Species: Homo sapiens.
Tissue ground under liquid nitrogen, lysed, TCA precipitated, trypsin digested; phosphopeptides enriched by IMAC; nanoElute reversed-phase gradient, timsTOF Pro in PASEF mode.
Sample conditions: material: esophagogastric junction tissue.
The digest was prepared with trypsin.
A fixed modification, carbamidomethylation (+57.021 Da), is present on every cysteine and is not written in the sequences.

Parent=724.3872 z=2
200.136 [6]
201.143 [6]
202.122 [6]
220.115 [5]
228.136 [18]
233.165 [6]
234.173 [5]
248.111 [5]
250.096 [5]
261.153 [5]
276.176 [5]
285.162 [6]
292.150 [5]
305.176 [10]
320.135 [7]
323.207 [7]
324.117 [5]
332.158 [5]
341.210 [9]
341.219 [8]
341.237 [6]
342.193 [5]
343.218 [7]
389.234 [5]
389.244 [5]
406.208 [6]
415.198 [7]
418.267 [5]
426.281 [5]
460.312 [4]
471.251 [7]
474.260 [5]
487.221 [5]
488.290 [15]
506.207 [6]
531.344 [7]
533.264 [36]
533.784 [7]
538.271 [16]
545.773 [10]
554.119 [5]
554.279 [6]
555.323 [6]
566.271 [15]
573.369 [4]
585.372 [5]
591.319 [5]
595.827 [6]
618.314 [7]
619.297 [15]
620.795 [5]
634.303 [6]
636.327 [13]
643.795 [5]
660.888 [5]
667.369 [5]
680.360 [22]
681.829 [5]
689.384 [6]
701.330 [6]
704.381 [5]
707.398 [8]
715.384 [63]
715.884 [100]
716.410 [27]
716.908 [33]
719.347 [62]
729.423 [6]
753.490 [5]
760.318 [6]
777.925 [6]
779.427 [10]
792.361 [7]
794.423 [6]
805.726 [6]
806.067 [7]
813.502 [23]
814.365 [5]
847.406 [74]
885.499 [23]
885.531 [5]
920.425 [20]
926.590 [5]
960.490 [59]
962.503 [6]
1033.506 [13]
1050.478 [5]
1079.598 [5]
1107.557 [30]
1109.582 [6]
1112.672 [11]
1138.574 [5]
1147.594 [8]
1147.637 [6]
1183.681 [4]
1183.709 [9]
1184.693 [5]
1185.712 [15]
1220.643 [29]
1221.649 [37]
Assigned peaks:
- y(4), 533.26
- y(5), 719.35
- y(6), 847.41
- y(7), 960.49
- y(8), 1107.56
- y(8)++, 554.28
- y(9), 1220.64
- b(2), 228.14
- b(3), 341.22
- b(4), 488.29
- b(6), 729.42
- y(5)-H2O, 701.33
- y(6)-H2O++, 415.20
- y(8)-NH3++, 545.77
- b(3)-H2O, 323.21
- a(2), 200.14
- parent-H2O++, 715.38
- parent-NH3++, 715.88
- y(9) 13C, 1221.65
ID: QVLFLQWQETR
Probability correct: 99%
Modifications: none | Calculated mass: 1446.7619 Da | Precursor mass error: -1.5 ppm | Explained intensity: 47% | Bonds covered: 6 of 10 | Residues whose order the peaks leave open: Q1-V2, Q8-R11
Likely interfering peptide: QHAWLPLTIEIK, charge 2, m/z 724.91; its peaks: b(5) 636.33, y(8) 926.59, y(9) 1112.67, y(10) 1183.71